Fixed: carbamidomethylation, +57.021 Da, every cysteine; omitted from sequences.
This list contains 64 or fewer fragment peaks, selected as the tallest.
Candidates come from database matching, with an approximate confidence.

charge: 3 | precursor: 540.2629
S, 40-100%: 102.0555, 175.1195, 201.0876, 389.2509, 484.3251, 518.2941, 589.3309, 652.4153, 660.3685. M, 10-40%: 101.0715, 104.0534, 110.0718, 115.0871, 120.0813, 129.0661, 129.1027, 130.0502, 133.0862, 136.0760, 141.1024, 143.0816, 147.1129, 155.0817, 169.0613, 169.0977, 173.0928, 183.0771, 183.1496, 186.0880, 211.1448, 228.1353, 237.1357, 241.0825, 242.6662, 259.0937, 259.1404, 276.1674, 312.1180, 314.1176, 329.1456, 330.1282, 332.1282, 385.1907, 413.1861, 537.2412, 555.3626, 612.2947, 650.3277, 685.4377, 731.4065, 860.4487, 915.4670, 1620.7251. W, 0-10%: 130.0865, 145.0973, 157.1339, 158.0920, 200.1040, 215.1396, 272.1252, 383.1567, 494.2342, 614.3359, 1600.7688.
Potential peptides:
* EAMVQAEEAAAEITR (prob. 99%)
Mods: none
Elemental formula: C66H111N19O26S
Share of listed intensity explained: 53%
Bonds covered: 10 of 14
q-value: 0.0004
Taxon: Homo sapiens
Ions assigned:
| m/z | ion |
|---|---|
| 175.1195 | y1 |
| 276.1674 | y2 |
| 389.2509 | y3 |
| 518.2941 | y4 |
| 589.3309 | y5 |
| 660.3685 | y6 |
| 731.4065 | y7 |
| 860.4487 | y8 |
| 201.0876 | b2 |
| 332.1282 | b3 |
| 158.0920 | y1-NH3 |
| 259.1404 | y2-NH3 |
| 183.0771 | b2-H2O |
| 314.1176 | b3-H2O |
| 413.1861 | b4-H2O |
| 102.0555 | a1 |
| 173.0928 | a2 |
| 115.0871 | internal-AA-CO |
| 143.0816 | internal-AA |
| 200.1040 | internal-QA |
| 215.1396 | internal-IT |
| 228.1353 | internal-VQ |
| 241.0825 | internal-EE-H2O |
| 259.0937 | internal-EE |
| 272.1252 | internal-EAA |
| 312.1180 | internal-AEE-H2O |
| 329.1456 | internal-QAE |
| 330.1282 | internal-AEE |
| 101.0715 | imm(Q) |
| 104.0534 | imm(M) |

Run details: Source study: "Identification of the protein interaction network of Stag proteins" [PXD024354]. The origin of the sample is Homo sapiens. Enzymatic digestion was performed using trypsin. Acquisition instrument: Q Exactive. Peaks come from MaxQuant's processed lists, in which most multiply charged fragments are given as 1+.